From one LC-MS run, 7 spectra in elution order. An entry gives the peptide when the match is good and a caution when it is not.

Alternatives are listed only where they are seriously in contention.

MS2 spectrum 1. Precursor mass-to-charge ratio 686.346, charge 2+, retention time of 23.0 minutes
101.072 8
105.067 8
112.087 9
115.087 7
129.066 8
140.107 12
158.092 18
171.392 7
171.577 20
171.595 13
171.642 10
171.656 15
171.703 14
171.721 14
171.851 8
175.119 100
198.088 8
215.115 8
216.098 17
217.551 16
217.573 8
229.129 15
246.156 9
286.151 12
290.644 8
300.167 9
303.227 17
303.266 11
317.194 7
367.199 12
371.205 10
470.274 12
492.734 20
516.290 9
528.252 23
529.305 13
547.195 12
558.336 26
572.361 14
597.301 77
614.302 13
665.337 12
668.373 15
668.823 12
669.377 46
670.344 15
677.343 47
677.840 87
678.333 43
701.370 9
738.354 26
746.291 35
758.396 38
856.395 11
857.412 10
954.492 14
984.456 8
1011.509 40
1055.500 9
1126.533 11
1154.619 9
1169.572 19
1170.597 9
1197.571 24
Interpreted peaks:
y1+: 175.119
y2+: 246.156
y3+: 317.194
y5+: 516.290
y8+: 701.370
y9+: 758.396
b2+: 129.066
b3+: 216.098
b7+: 614.302
b11+: 856.395
b12+: 984.456
b12++: 492.734
b13+: 1055.500
b13++: 528.252
b14+: 1126.533
b15+: 1197.571
y1-NH3+: 158.092
y2-NH3+: 229.129
y3-NH3+: 300.167
y4-NH3+: 371.205
y11-NH3+: 954.492
y12-NH3+: 1011.509
b3-H2O+: 198.088
a2+: 101.072
a15+: 1169.572
precursor-H2O++: 677.343
immonium R-NH3: 112.087
Matches: {"AGSQGGRGGGAQAAAR": "firm"}
Elemental formula: C52H90N24O20 | Organism: Homo sapiens | Observed mass: 1370.677 Da | Order not shown by the fragments: A1-G2, Q4-R7, G9-A11

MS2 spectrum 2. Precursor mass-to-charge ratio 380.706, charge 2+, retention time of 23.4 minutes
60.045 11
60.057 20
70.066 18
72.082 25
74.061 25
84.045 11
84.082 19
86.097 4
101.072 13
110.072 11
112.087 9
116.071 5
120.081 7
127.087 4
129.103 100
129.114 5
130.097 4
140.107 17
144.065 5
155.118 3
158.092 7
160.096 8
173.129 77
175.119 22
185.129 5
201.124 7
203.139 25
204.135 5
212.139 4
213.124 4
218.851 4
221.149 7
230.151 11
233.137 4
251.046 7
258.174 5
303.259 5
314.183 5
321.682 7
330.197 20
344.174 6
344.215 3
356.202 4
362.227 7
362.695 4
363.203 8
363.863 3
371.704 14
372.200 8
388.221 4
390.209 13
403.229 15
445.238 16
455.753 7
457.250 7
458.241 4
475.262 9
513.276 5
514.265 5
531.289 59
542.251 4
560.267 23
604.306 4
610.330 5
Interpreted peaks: none
Matches: no reliable match
Observed mass: 759.397 Da

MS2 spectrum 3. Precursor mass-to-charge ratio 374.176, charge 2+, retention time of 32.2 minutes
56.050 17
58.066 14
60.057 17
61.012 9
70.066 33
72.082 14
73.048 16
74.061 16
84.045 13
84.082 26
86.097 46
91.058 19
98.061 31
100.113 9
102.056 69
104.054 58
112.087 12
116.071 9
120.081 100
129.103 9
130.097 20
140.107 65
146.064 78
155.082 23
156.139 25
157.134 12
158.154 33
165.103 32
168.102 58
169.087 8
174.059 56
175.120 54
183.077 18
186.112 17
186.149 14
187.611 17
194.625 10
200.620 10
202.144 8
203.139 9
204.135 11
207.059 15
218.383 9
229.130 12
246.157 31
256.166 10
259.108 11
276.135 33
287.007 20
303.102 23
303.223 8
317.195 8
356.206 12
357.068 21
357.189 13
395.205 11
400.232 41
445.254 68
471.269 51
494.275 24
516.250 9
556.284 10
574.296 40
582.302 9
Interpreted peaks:
y1+: 175.120
y2+: 246.157
y3+: 317.195
y5+: 445.254
y6+: 574.296
b1+: 174.059
b2+: 303.102
y2-NH3+: 229.130
y6-H2O+: 556.284
a1+: 146.064
immonium E-H2O: 84.045
immonium E: 102.056
immonium M: 104.054
immonium R-NH3: 112.087
Matches: {"(+42.01)-MEGAAAR": "fair"}
Observed mass: 746.337 Da

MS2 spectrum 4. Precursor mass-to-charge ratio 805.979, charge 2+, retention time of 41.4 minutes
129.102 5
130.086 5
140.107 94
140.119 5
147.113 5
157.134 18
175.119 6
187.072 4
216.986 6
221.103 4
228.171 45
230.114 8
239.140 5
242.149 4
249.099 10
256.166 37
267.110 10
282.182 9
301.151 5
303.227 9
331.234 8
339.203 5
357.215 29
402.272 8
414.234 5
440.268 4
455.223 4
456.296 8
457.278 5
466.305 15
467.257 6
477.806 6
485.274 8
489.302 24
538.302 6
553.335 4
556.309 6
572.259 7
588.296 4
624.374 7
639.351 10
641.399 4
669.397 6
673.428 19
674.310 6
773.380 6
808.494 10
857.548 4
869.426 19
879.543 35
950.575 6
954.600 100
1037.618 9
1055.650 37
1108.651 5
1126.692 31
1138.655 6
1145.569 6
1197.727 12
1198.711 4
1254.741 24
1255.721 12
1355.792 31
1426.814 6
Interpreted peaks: none
Matches: none found
Observed mass: 1609.943 Da

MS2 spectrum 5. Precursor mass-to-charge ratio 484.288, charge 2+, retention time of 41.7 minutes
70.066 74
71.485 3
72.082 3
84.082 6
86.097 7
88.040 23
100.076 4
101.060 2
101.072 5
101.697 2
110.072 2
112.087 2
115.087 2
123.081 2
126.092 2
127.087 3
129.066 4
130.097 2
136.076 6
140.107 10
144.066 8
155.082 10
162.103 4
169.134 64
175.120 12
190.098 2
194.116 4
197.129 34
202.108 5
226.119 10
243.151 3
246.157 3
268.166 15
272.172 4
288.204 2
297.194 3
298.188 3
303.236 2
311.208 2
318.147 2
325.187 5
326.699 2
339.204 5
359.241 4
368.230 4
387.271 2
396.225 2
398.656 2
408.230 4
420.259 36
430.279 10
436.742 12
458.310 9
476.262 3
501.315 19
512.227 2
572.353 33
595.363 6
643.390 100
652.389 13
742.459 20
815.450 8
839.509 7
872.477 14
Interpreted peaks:
y1+: 175.120
y2+: 246.157
y3+: 359.241
y4+: 430.279
y5+: 501.315
y6+: 572.353
y7+: 643.390
y8+: 742.459
y9+: 839.509
y9++: 420.259
b2+: 129.066
b3+: 226.119
b4+: 325.187
b5+: 396.225
a2+: 101.072
a4+: 297.194
a5+: 368.230
int PV-CO: 169.134
int PV: 197.129
int APV: 268.166
int APVA: 339.204
immonium P: 70.066
immonium V: 72.082
immonium L/I: 86.097
immonium R-NH3: 112.087
Matches: {"GAPVAAAALAR": "firm"}
Elemental formula: C42H74N14O12 | Organism: Homo sapiens | Observed mass: 966.561 Da | Order not shown by the fragments: G1-A2

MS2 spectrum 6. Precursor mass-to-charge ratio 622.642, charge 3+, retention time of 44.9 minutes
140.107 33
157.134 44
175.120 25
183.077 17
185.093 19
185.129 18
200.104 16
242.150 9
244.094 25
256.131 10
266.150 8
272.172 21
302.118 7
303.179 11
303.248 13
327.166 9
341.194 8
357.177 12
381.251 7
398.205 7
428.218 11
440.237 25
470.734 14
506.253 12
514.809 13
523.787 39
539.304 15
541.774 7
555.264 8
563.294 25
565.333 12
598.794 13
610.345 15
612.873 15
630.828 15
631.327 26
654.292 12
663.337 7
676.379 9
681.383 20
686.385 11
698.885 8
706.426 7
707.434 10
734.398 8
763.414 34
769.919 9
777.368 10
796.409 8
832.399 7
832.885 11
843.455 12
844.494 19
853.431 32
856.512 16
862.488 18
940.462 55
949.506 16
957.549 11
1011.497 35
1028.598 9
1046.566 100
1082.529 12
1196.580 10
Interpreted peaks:
y1+: 175.120
y2+: 303.179
y3+: 440.237
y4+: 539.304
y5+: 610.345
y6+: 681.383
y6++: 341.194
y7+: 796.409
y8+: 853.431
y9+: 940.462
y9++: 470.734
y10+: 1011.497
y10++: 506.253
y11+: 1082.529
y11++: 541.774
y12+: 1196.580
y12++: 598.794
y15++: 777.368
b2+: 185.129
b4+: 428.218
y16-H2O++: 832.399
y16-NH3++: 832.885
a2+: 157.134
int AAV: 242.150
int GDA: 244.094
int LQD: 357.177
Matches: {"ALQDLENAASGDAAVHQR": "firm"}
Elemental formula: C76H124N26O29 | Organism: Homo sapiens | Observed mass: 1864.904 Da | Order not shown by the fragments: A1-L2, L5-E6

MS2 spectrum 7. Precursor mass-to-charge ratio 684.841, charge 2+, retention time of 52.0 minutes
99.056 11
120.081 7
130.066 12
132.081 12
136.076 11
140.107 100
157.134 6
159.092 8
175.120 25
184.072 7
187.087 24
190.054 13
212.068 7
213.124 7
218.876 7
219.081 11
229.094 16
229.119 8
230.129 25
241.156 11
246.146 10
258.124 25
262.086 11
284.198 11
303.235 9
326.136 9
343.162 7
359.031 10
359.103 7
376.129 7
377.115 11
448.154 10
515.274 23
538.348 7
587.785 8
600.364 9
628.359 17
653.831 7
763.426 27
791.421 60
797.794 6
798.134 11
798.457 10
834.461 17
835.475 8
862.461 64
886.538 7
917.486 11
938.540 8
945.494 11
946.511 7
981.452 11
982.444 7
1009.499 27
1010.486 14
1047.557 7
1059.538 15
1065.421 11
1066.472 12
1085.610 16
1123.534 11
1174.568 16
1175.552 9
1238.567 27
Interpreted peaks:
y2+: 246.146
b2+: 258.124
b4+: 515.274
b5+: 628.359
b6+: 791.421
b7+: 862.461
b8+: 1009.499
b9+: 1123.534
y2-NH3+: 229.119
y3-NH3+: 343.162
y8-CH4SO+: 946.511
y9-CH4SO+: 1047.557
b8-CH4SO+: 945.494
b9-CH4SO+: 1059.538
a2+: 230.129
a5+: 600.364
a6+: 763.426
a7+: 834.461
int M(+15.99)NN: 376.129
immonium Y: 136.076
immonium W: 159.092
Matches: {"AWTRLYAM(+15.99)NNI": "firm"}
Elemental formula: C61H93N17O17S | Organism: Homo sapiens | Observed mass: 1367.667 Da | Order not shown by the fragments: A1-W2, T3-R4, N10-I11

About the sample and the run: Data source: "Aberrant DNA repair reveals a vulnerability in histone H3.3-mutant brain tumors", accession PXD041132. The sample was prepared from Homo sapiens. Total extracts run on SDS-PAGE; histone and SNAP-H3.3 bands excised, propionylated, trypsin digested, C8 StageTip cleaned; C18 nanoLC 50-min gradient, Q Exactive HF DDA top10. The digestion used trypsin. Note that the data were acquired on Q Exactive HF with HCD fragmentation.